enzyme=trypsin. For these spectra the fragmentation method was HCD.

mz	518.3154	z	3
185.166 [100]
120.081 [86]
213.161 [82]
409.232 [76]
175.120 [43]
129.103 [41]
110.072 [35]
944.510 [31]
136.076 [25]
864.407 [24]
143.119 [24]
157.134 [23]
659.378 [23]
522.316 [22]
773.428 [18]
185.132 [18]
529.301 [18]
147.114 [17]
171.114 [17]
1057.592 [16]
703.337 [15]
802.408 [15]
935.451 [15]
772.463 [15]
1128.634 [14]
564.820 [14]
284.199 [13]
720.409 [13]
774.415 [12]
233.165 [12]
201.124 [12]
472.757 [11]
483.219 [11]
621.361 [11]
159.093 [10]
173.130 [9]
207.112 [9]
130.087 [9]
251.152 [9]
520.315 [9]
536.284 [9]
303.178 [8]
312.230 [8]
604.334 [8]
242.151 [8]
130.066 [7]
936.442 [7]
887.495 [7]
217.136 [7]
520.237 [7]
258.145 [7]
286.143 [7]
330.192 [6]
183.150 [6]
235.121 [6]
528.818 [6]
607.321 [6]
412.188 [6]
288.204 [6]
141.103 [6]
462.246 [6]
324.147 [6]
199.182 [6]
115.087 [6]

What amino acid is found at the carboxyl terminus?
The residue is arginine (R).

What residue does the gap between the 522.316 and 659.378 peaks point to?
The peaks are 137.062 apart, matching histidine (H) with residue mass 137.059.

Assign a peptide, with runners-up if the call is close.
VLVLALGDLHIPHR
Estimated probability: 0.99

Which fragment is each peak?
a2 (185.166), b2 (213.161), y3 (409.232), y1 (175.120), H immonium (110.072), y8 (944.510), internal LG-CO (143.119), y5 (659.378), y4 (522.316), y9++ (529.301), internal LG (171.114), y9 (1057.592), y6 (772.463), y10 (1128.634), y10++ (564.820), internal VLA (284.199), y8++ (472.757), y11++ (621.361), internal LH (251.152), b3 (312.230), internal ALG (242.151), y7 (887.495), internal LGD (286.143), y5++ (330.192), internal PH (235.121)

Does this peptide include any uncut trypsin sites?
Missed sites: 0.